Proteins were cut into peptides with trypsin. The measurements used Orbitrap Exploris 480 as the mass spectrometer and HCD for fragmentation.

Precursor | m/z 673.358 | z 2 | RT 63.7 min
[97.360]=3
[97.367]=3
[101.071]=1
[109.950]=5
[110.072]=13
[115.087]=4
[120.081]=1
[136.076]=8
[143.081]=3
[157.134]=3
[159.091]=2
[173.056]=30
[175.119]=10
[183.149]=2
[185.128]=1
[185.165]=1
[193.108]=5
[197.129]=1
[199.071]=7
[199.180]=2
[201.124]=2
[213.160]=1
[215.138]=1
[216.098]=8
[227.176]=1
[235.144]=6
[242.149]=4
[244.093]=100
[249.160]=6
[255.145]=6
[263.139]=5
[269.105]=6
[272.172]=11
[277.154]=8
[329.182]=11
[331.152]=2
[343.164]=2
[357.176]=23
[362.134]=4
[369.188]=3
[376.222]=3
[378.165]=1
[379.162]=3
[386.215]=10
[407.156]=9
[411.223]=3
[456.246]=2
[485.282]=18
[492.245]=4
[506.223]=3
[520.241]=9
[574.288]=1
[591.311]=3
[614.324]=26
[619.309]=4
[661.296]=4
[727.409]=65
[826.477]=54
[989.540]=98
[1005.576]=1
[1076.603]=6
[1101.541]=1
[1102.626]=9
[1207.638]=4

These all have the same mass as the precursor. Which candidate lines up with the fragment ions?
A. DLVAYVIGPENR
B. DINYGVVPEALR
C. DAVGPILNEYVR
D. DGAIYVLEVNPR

D
A count of matched b and y ions gives 1 for A, 3 for B, 2 for C and 14 for D.

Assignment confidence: 99%
Explained peaks:
- 244.093: b3
- 989.540: y8
- 727.409: y6
- 826.477: y7
- 173.056: b2
- 614.324: y5
- 357.176: b4
- 485.282: y4
- 272.172: y2
- 329.182: a4
- 175.119: y1
- 386.215: y3
- 520.241: b5
- 1102.626: y9
- 277.154: IY internal
- 216.098: a3
- 136.076: imm. Y
- 255.145: y2-NH3
- 235.144: YV-CO internal
- 249.160: IY-CO internal
- 263.139: YV internal
- 619.309: b6
- 492.245: a5
- 242.149: GAI internal
- 369.188: y3-NH3
- 376.222: IYV internal
- 157.134: AI-CO internal
- 591.311: a6
- 343.164: EVN internal
- 456.246: LEVN internal
- 185.165: VL-CO internal
- 213.160: VL internal
- 185.128: AI internal